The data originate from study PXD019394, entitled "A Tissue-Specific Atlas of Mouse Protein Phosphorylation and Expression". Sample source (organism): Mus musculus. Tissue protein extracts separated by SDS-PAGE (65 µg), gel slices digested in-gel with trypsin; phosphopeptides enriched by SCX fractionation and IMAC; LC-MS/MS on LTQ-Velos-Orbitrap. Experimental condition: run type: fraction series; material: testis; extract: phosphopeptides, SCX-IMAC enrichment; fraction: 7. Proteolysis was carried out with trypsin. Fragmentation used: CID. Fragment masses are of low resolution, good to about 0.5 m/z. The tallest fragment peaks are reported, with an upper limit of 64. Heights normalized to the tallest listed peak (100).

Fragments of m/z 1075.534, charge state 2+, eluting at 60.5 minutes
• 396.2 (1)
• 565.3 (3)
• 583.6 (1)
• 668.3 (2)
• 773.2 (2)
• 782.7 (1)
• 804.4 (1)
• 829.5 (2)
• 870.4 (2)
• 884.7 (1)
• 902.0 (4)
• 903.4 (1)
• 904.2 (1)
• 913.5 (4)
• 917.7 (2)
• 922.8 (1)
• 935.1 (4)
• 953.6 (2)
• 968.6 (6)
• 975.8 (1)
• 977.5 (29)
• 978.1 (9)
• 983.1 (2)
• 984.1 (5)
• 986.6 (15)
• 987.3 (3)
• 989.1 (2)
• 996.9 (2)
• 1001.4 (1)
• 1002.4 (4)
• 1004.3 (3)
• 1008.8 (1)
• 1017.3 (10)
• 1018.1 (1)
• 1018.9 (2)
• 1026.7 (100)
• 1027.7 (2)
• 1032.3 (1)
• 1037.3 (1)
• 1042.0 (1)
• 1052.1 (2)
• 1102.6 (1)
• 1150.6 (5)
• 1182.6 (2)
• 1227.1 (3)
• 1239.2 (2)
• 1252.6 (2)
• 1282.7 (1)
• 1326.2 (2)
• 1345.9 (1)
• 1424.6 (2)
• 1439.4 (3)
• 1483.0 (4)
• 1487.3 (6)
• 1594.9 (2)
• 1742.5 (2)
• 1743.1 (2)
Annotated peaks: [(565.3, "b6-H3PO4"), (870.4, "b9-H3PO4"), (968.6, "b9"), (1002.4, "b18²⁺"), (1018.9, "y18²⁺"), (1026.7, "prec-H3PO4²⁺"), (1150.6, "b11-H3PO4")]
Rank 1: LVIGS[Phospho]LPAHLS[Phospho]PHLFGGFK
Match confidence: 99%
Calculated monoisotopic mass: 2149.0527 Da
Bonds covered: 3 of 18
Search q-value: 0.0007
Protein: E3 ubiquitin-protein ligase ZNRF2 (Znrf2, Q71FD5)
Location: 137-155
Precursor neutral mass: 2149.053 Da
Order taken from the database: V2-H9, L10-F18